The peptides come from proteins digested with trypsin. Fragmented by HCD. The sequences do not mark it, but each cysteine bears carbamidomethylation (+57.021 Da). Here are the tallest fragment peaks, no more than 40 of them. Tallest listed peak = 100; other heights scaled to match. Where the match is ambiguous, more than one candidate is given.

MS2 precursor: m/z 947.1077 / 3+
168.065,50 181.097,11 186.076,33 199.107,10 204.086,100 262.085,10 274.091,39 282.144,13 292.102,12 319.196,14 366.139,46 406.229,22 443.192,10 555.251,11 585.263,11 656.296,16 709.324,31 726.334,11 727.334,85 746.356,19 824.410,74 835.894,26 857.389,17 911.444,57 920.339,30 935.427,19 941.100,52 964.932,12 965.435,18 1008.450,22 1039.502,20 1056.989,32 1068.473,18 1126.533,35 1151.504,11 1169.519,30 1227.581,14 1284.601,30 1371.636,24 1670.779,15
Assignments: 181.10 is TP-18 internal, 199.11 is TP internal, 319.20 is y3, 406.23 is y4, 443.19 is PPM(+15.99)T internal, 555.25 is b6, 585.26 is b12^2, 656.30 is b7, 709.32 is b8-18, 727.33 is b8, 824.41 is y8, 835.89 is y17^2, 857.39 is b18^2, 911.44 is y9, 941.10 is p-18^3, 964.93 is b20^2, 965.44 is b20^2 M+1, 1008.45 is b21^2, 1039.50 is y10, 1068.47 is b11, 1126.53 is y11, 1151.50 is b12-18, 1169.52 is b12, 1227.58 is y12, 1284.60 is y13, 1371.64 is y14, 1670.78 is y17
Best hit: ATGSTHTAPPM(+15.99)TPTTSGTSQSPSSFSTAK
Reliability: 98%
Modifications: oxidation on M11; Chemical formula: C117H187N33O47S; Error: +1.2 ppm; Intensity explained: 63%; Backbone bonds with an ion: 14 of 28; Residues whose order the peaks leave open: A1-H6, P9-M11, P13-T15, P22-F25, T27-K29